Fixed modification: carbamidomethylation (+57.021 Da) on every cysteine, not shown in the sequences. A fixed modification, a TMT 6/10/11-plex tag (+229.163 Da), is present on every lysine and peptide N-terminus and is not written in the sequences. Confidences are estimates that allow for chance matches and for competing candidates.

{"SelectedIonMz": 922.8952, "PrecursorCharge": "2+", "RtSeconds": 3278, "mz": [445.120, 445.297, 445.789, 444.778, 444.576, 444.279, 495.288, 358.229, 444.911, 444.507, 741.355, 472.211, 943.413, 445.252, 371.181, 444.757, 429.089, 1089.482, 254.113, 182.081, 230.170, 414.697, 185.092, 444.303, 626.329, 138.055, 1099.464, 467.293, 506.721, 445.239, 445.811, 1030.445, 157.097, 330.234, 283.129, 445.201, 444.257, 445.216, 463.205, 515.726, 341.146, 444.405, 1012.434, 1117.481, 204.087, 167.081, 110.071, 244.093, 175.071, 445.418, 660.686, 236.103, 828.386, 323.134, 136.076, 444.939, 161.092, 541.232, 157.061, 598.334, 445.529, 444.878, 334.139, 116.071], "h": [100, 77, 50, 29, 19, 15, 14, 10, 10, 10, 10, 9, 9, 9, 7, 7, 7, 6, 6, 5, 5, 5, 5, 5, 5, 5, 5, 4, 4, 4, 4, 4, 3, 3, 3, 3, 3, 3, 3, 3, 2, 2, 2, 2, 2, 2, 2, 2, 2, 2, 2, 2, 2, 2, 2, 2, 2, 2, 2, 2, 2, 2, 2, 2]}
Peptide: QHMDSDSSPSSSSTY, 0.99
Mods: only the fixed ones; Chemical formula: C71[13C]4H114N19[15N]O32S; Calculated mass: 1843.7733 Da; Precursor error: +1.4 ppm; Protein's organism: Homo sapiens; Peptide ends: one end was not made by the enzyme
Explained peaks: H immonium at 110.071, Y immonium at 136.076, y1 at 182.081, whole tag at 230.170, y2 at 283.129, a1 at 330.234, b1 at 358.229, a2 at 467.293, b2 at 495.288, b7-H2O²⁺ at 506.721, b7²⁺ at 515.726, a3 at 598.334, b3 at 626.329, b4 at 741.355, b5 at 828.386, b6 at 943.413, b7-H2O at 1012.434, b7 at 1030.445, a8 at 1089.482, b8-H2O at 1099.464, b8 at 1117.481

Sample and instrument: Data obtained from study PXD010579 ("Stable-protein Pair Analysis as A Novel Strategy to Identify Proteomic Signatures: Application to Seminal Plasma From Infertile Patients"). The sample was obtained from Homo sapiens. Experimental condition: material: seminal plasma. The protein sample was treated with trypsin for digestion. MS/MS on LTQ Orbitrap Velos, fragmentation by HCD.